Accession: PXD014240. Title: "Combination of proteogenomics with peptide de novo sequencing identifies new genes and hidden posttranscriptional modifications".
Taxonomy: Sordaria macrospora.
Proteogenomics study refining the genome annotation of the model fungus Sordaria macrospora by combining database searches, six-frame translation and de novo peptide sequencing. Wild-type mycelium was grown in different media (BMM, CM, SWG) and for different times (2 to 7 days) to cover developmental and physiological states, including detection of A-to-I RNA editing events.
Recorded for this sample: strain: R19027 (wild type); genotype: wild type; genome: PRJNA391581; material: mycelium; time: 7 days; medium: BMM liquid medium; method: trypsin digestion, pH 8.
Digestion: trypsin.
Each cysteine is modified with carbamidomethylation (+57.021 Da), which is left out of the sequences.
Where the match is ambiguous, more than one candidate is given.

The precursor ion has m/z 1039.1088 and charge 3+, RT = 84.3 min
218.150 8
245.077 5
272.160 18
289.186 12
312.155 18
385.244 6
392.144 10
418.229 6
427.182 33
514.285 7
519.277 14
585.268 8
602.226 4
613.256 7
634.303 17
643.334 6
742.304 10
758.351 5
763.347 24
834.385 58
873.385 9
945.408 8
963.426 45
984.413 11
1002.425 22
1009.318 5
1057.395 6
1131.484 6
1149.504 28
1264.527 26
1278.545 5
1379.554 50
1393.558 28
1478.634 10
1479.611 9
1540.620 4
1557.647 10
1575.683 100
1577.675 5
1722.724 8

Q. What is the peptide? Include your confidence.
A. TAVLEEDDEFEDFPVDDWEAEDTEAAK (prob. 0.99)

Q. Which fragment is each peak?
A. 218.150 is y(2); 289.186 is y(3); 418.229 is y(4); 519.277 is y(5); 634.303 is y(6); 763.347 is y(7); 834.385 is y(8); 963.426 is y(9); 1264.527 is y(11); 1379.554 is y(12); 1478.634 is y(13); 1575.683 is y(14); 1722.724 is y(15); 272.160 is b(3); 385.244 is b(4); 514.285 is b(5); 643.334 is b(6); 758.351 is b(7); 873.385 is b(8); 1002.425 is b(9); 1149.504 is b(10); 1278.545 is b(11); 1393.558 is b(12); 1540.620 is b(13); 945.408 is y(9)-H2O; 1557.647 is y(14)-H2O; 984.413 is b(9)-H2O; 1131.484 is b(10)-H2O; 245.077 is ED internal; 312.155 is PVD internal; 392.144 is DEF internal; 427.182 is PVDD internal; 742.304 is PVDDWE internal

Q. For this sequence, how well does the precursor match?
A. Error in ppm: +1.8 (calculated m/z 1039.1069).

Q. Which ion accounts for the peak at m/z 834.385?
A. m/z: 834.385 | Ion: y(8) | Description: the last 8 residues (AEDTEAAK), charge 1+